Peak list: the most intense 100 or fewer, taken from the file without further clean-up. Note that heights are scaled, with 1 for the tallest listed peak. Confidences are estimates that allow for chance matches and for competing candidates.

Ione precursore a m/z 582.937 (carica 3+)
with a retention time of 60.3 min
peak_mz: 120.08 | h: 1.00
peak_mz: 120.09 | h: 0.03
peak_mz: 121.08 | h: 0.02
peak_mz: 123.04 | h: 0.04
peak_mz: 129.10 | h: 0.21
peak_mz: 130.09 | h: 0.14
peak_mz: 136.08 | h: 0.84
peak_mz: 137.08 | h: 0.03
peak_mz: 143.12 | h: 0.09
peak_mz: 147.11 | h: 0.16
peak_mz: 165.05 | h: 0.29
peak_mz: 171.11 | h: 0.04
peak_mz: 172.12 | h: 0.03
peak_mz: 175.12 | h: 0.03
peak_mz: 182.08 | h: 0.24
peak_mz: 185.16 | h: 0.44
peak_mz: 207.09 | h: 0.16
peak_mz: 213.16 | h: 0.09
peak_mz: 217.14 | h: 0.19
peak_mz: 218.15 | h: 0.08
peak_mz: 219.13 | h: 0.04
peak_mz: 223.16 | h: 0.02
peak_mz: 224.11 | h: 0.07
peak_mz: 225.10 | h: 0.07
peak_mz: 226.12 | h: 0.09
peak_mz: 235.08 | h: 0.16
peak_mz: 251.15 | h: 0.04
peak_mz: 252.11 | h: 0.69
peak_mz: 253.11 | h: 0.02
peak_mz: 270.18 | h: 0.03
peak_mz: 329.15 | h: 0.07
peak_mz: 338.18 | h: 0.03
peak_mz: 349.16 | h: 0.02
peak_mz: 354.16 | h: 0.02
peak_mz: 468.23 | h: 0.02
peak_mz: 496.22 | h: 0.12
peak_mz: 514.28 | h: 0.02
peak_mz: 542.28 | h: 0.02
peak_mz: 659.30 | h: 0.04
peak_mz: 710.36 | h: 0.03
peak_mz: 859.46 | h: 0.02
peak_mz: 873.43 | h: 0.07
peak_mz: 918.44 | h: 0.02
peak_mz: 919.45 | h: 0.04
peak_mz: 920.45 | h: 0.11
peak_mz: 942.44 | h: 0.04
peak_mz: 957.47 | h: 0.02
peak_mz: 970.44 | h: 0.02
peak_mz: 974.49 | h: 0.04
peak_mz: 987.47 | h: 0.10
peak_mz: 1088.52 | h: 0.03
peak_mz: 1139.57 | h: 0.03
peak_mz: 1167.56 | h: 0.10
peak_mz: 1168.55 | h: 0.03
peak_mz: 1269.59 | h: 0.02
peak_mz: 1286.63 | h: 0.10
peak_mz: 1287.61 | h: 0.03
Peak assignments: 182.08 (y(1)), 329.15 (y(2)), 710.36 (y(5)), 873.43 (y(6)), 987.47 (y(7)), 1088.52 (y(8)), 252.11 (b(2)), 349.16 (b(3)), 496.22 (b(4)), 659.30 (b(5)), 970.44 (y(7)-NH3), 235.08 (b(2)-NH3), 224.11 (a(2)), 468.23 (a(4)), 226.12 (int(PQ)), 120.08 (imm F), 136.08 (imm Y), 121.08 (imm F iso1), 137.08 (imm Y iso1), 253.11 (b(2) iso1)
Rank 1: HNPFYTNYRPQFY [99%]
Mods: none | Elemental formula: C84H107N21O21 | Intensity explained: 56% | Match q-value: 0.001 | From protein: Elongation factor Tu (tuf, A0ACD4B3X4) | Position in protein: 322-334 | Peptide ends: one end was not made by the enzyme

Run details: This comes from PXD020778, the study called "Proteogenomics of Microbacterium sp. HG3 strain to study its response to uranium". Derived from Microbacterium sp. The sample: strain: HG3. The protease here was trypsin. The experiment used Q Exactive HF as its mass spectrometer.